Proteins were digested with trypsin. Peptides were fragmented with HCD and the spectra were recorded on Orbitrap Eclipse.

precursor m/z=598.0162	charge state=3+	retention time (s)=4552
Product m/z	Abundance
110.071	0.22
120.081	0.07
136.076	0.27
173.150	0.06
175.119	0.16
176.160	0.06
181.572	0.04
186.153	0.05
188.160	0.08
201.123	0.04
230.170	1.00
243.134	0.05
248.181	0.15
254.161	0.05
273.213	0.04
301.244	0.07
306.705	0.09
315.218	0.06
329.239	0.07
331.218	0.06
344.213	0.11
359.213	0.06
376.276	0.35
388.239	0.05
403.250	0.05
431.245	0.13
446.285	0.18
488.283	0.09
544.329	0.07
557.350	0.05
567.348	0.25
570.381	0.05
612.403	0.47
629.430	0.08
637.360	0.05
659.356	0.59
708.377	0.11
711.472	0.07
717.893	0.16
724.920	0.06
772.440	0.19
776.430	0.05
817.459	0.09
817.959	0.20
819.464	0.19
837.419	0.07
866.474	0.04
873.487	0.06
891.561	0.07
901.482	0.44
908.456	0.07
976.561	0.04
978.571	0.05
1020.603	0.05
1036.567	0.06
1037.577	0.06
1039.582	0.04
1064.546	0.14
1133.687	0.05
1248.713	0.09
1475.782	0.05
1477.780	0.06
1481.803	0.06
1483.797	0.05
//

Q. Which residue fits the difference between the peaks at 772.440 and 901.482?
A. The gap comes to 129.042. The residue that fits is glutamate (E), residue mass 129.043.

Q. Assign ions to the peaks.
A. 136.076 [immonium Y], 201.123 [internal SI], 230.170 [cleaved tag], 243.134 [internal LE], 254.161 [internal PR], 306.705 [y3-17(2+)], 315.218 [y3(2+)], 344.213 [b1], 376.276 [y1], 403.250 [a2], 431.245 [b2], 446.285 [y5(2+)], 544.329 [b3], 567.348 [y7(2+)], 612.403 [y3-17], 629.430 [y3], 659.356 [b4], 711.472 [y4-17], 724.920 [y10(2+)], 772.440 [b5], 873.487 [a6], 891.561 [y5], 901.482 [b6], 1020.603 [y6], 1064.546 [b7], 1133.687 [y7], 1248.713 [y8]

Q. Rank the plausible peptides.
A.
  (tmt)-NSIDLEYVPRK(tmt) | 99%

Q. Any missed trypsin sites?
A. Cleavage did not occur after R10; the total is 1.

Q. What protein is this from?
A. Leucine-rich repeat and immunoglobulin-like domain-containing nogo receptor-interacting protein 2 (Lingo2, Q3URE9), residues 575 to 585.

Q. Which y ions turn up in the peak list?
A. y1, y3, y5, y6, y7, y8 and y10.